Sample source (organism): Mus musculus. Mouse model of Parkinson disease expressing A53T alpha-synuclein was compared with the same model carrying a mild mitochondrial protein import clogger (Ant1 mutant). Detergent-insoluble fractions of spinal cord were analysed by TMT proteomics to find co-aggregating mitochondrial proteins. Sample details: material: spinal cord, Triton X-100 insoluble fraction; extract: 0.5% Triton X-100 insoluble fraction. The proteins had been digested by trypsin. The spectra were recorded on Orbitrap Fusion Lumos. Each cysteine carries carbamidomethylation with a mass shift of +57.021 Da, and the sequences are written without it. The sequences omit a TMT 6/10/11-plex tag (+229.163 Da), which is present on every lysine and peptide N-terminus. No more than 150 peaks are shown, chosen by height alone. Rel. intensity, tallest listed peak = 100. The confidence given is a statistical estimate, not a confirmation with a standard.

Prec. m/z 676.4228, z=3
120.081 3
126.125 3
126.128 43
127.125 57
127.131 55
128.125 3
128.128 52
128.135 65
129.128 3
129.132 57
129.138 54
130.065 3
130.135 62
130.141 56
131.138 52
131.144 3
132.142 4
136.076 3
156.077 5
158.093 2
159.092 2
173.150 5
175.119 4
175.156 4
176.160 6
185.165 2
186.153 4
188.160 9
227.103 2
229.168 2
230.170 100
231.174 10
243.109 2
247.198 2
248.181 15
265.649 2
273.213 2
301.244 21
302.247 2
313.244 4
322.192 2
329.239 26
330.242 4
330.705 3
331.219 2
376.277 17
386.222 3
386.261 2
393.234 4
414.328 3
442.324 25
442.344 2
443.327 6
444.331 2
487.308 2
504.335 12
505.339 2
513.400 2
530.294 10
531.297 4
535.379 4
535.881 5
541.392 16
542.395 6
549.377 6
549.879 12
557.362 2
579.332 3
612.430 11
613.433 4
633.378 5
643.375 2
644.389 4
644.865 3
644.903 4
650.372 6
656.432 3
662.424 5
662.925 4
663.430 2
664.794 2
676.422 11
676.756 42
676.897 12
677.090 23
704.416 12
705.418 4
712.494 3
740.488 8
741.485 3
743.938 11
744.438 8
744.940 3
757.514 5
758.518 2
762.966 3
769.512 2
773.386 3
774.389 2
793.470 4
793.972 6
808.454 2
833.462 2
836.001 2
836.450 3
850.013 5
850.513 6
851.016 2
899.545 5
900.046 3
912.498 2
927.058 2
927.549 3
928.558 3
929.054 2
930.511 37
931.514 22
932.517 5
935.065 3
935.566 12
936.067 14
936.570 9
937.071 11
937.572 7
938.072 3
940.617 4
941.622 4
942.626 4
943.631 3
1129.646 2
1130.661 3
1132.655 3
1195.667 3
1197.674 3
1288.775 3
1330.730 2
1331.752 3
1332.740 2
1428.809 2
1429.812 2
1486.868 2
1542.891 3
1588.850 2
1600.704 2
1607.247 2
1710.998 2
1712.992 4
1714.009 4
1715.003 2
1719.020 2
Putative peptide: VIVAQKPEAEQK 0.99
Modified residues: only the fixed ones
Elemental formula: C83[13C]12H162N19[15N]3O25
Monoisotopic mass: 2026.2395 Da
Error: +3.5 ppm
Explained intensity: 72%
Bond coverage: 11 of 11
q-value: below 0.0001
Precursor neutral mass: 2026.247 Da
Residues the ladder does not order: none
Fragment assignments: 126.125 = reporter ion; 126.128 = reporter ion; 127.125 = reporter ion; 127.131 = reporter ion; 128.125 = reporter ion; 128.128 = reporter ion; 128.135 = reporter ion; 129.128 = reporter ion; 129.132 = reporter ion; 129.138 = reporter ion; 130.135 = reporter ion; 130.141 = reporter ion; 131.138 = reporter ion; 131.144 = reporter ion; 132.142 = reporter ion isotope; 230.170 = intact tag; 231.174 = intact tag isotope; 301.244 = a(1); 302.247 = a(1) isotope; 329.239 = b(1); 330.242 = b(1) isotope; 376.277 = y(1); 414.328 = a(2); 442.324 = b(2); 443.327 = b(2) isotope; 444.331 = b(2) 2nd isotope; 487.308 = y(2)-17; 504.335 = y(2); 505.339 = y(2) isotope; 513.400 = a(3); 541.392 = b(3); 542.395 = b(3) isotope; 549.377 = b(6)^2+; 557.362 = internal-AQK; 612.430 = b(4); 613.433 = b(4) isotope; 633.378 = y(3); 644.389 = y(7)^2+; 656.432 = internal-VAQK; 662.424 = b(8)^2+; 662.925 = b(8)^2+ isotope; 663.430 = b(8)^2+ 2nd isotope; 676.422 = precursor^3+; 704.416 = y(4); 705.418 = y(4) isotope; 712.494 = a(5); 740.488 = b(5); 741.485 = b(5) isotope; 743.938 = y(9)^2+; 744.438 = y(9)^2+ isotope; 744.940 = y(9)^2+ 2nd isotope; 793.470 = y(10)^2+; 793.972 = y(10)^2+ isotope; 833.462 = y(5); 850.013 = y(11)^2+; 850.513 = y(11)^2+ isotope; 851.016 = y(11)^2+ 2nd isotope; 912.498 = y(6)-18; 930.511 = y(6); 931.514 = y(6) isotope; 932.517 = y(6) 2nd isotope; 1486.868 = y(9)